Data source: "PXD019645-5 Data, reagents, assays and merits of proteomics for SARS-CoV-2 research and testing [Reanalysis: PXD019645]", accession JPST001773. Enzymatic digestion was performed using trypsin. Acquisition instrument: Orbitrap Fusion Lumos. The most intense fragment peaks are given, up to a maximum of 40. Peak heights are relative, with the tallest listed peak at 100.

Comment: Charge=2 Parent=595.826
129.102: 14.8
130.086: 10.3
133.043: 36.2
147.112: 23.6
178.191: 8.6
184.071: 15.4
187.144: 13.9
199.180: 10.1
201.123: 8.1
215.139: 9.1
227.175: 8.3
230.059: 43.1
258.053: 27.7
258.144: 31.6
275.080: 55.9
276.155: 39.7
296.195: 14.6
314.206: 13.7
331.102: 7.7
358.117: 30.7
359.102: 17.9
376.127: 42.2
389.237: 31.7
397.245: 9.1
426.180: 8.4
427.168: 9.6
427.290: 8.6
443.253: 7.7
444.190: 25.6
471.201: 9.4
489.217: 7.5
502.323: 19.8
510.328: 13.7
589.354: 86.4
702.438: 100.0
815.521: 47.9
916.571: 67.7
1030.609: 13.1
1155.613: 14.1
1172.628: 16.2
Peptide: C(cam)NTLISLIEK (99%)
Modified residues: carbamidomethylation on C1
Calculated mass: 1189.6377 Da
Intensity explained: 82%
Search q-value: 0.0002
Measured neutral mass: 1189.637 Da
Residues the ladder does not order: none
Fragment matches:
129.102: 14.8 (y1-H2O)
130.086: 10.3 (y1-NH3)
133.043: 36.2 (a1)
147.112: 23.6 (y1)
178.191: 8.6 (unassigned)
184.071: 15.4 (unassigned)
187.144: 13.9 (internal TL-CO)
199.180: 10.1 (internal LI-CO)
201.123: 8.1 (internal IS)
215.139: 9.1 (internal TL)
227.175: 8.3 (internal LI)
230.059: 43.1 (unassigned)
258.053: 27.7 (b2-NH3)
258.144: 31.6 (y2-H2O)
275.080: 55.9 (b2)
276.155: 39.7 (y2)
296.195: 14.6 (internal LIS-H2O)
314.206: 13.7 (internal LIS)
331.102: 7.7 (unassigned)
358.117: 30.7 (b3-H2O)
359.102: 17.9 (b3-NH3)
376.127: 42.2 (b3)
389.237: 31.7 (y3)
397.245: 9.1 (unassigned)
426.180: 8.4 (unassigned)
427.168: 9.6 (unassigned)
427.290: 8.6 (internal LISL)
443.253: 7.7 (unassigned)
444.190: 25.6 (unassigned)
471.201: 9.4 (b4-H2O)
489.217: 7.5 (b4)
502.323: 19.8 (y4)
510.328: 13.7 (unassigned)
589.354: 86.4 (y5)
702.438: 100.0 (y6)
815.521: 47.9 (y7)
916.571: 67.7 (y8)
1030.609: 13.1 (y9)
1155.613: 14.1 (unassigned)
1172.628: 16.2 (unassigned)